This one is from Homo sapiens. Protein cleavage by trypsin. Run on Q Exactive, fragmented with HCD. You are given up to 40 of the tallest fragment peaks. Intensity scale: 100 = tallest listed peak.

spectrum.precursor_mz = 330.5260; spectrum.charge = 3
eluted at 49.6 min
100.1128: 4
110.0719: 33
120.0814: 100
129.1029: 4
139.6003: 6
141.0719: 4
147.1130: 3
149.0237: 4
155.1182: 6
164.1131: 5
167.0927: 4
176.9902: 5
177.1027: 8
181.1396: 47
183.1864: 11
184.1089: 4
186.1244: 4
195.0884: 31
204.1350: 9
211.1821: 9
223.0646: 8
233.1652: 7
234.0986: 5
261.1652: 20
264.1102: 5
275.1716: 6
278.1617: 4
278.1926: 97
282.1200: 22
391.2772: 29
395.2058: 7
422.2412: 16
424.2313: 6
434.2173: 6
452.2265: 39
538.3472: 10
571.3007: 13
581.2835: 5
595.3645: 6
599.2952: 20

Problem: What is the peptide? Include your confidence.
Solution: HGSLGFLPR[Label:13C(6)] - 0.99

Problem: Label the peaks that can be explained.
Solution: 110.0719 is imm(H); 120.0814 is imm(F); 139.6003 is y(2) 2+; 164.1131 is y(1)-NH3; 167.0927 is a(2); 181.1396 is y(1); 195.0884 is b(2); 261.1652 is y(2)-NH3; 264.1102 is b(3)-H2O; 278.1926 is y(2); 282.1200 is b(3); 391.2772 is y(3); 395.2058 is b(4); 424.2313 is a(5); 434.2173 is b(5)-H2O; 452.2265 is b(5); 538.3472 is y(4); 571.3007 is a(6); 581.2835 is b(6)-H2O; 595.3645 is y(5); 599.2952 is b(6)

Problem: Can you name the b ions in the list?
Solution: b2, b3, b4, b5 and b6.

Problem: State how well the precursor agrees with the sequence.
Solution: From the calculated m/z, 330.5256, an error of +1.2 ppm follows.

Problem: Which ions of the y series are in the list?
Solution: y1, y2, y3, y4 and y5.

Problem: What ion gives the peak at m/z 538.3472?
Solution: Identity of m/z 538.3472: y(4) - the last 4 residues (FLPR), charge 1+.